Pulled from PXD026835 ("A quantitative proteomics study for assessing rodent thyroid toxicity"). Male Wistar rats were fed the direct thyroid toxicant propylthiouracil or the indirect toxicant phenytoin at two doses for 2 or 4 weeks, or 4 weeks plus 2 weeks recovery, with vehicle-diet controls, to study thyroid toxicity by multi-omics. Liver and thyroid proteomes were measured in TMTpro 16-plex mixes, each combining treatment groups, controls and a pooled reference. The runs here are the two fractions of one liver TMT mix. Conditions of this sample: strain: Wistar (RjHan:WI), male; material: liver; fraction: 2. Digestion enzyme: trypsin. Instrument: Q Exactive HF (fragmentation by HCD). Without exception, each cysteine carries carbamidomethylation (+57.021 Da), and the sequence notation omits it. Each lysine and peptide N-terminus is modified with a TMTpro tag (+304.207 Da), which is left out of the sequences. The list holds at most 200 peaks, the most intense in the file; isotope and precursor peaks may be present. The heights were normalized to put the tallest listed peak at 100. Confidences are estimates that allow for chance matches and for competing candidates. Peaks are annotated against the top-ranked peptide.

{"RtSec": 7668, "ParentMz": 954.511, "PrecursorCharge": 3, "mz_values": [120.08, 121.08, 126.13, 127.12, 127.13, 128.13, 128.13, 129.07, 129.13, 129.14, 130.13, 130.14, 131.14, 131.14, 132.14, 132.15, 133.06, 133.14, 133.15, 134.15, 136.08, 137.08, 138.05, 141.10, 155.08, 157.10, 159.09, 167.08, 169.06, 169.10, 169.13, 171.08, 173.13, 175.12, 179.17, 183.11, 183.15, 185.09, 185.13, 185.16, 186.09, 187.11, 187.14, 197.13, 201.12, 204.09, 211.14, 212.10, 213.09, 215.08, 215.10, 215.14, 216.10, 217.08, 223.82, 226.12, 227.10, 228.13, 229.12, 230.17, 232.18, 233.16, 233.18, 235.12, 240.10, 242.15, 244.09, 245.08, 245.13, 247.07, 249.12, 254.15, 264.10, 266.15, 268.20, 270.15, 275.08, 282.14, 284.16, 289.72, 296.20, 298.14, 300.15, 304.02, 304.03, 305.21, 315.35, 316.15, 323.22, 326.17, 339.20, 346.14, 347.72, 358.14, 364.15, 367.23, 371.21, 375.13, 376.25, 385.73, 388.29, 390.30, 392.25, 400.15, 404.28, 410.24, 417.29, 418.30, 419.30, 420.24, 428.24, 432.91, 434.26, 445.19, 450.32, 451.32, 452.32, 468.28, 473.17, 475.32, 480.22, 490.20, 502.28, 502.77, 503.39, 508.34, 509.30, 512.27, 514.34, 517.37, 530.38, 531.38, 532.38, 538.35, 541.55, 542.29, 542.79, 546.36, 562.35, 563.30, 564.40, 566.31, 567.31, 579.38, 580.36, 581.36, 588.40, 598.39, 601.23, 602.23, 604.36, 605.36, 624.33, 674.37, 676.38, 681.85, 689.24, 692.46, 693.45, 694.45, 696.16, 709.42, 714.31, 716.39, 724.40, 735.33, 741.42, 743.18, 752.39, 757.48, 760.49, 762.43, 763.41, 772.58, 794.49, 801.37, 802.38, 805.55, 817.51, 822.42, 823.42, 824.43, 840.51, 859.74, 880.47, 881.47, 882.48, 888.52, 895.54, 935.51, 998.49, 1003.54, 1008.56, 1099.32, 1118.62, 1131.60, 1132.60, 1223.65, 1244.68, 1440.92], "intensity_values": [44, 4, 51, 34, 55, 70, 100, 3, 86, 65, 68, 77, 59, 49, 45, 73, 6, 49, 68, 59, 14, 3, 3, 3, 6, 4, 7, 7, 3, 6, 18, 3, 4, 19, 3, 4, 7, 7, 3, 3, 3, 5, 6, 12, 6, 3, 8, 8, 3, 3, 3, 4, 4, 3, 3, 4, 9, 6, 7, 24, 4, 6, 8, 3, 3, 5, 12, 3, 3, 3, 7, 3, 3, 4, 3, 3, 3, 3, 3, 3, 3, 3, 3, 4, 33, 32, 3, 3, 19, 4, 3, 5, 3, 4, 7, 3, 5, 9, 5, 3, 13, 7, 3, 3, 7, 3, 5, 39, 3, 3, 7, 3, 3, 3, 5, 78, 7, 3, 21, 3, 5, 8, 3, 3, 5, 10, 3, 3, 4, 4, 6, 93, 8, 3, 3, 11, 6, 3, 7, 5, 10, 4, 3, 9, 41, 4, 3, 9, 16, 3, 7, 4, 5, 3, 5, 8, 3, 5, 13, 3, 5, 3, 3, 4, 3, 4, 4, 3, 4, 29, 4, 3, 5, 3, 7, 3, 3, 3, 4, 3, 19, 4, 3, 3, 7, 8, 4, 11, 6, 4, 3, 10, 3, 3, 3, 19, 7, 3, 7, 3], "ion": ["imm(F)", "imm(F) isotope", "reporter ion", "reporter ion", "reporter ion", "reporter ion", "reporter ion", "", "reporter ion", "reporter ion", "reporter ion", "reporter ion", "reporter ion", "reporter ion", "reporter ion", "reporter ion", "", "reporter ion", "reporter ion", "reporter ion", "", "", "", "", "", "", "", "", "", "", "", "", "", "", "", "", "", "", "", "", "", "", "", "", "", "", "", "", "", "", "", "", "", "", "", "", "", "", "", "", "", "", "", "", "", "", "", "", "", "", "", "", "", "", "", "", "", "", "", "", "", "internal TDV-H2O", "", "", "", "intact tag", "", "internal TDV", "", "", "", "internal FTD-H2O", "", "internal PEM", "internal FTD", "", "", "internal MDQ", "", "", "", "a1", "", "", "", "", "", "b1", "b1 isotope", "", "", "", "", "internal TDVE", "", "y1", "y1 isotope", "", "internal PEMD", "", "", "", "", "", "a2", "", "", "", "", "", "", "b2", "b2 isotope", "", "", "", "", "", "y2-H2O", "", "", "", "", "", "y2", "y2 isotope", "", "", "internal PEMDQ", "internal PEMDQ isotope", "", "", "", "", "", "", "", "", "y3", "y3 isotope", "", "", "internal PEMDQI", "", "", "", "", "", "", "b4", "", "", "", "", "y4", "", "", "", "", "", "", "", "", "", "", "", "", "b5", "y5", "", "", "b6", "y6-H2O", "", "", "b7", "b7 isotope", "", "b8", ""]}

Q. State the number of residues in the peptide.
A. 19 residues.

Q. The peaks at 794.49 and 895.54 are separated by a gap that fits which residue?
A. Subtraction gives 101.05, which matches the residue mass of threonine (T) (101.05).

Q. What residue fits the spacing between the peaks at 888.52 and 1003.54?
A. Delta = 115.02; match: aspartate (D) (residue mass 115.03).

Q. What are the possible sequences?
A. LIPEMDQIFTDVEMTTLEK (99%)

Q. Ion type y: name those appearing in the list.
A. y1, y2, y3, y4 and y5.

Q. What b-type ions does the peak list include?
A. b1, b2, b4, b5, b6, b7 and b8.